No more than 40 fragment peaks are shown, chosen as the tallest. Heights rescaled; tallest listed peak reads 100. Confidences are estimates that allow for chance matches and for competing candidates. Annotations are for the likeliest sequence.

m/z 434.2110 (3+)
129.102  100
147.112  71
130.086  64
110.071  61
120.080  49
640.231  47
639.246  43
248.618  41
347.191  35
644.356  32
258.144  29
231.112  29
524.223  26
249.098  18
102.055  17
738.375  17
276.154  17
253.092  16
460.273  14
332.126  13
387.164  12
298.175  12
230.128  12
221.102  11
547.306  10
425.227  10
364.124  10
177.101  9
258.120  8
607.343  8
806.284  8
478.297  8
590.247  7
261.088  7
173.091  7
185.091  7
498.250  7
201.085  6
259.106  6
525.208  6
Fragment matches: 147.112 = y1 +K, 276.154 = y2 +E, 347.191 = y3 +A, 460.273 = y4 +L, 547.306 = y5 +S, 644.356 = y6 +P, 129.102 = y1-H2O, 130.086 = y1-NH3, 258.144 = y2-H2O, 258.120 = b2-H2O, 259.106 = b2-NH3, 387.164 = b3-H2O, 524.223 = b4-H2O, 525.208 = b4-NH3, 639.246 = b5-H2O, 640.231 = b5-NH3, 173.091 = internal AE-CO, 185.091 = internal PS, 201.085 = internal AE, 253.092 = internal HD, 298.175 = internal PSL, 498.250 = internal PSLAE, 102.055 = immonium E, 110.071 = immonium H, 120.080 = immonium F
Likeliest peptide: QFEHDPSLAEK - confident
Modifications: none
Formula: C57H85N15O20
Share of listed intensity explained: 77%
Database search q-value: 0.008
Neutral mass: 1299.611 Da
Order not shown by the fragments: Q1-D5

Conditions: The protease here was trypsin. MS/MS acquired on Q Exactive. Note that fragments of known charge are reported as if singly charged.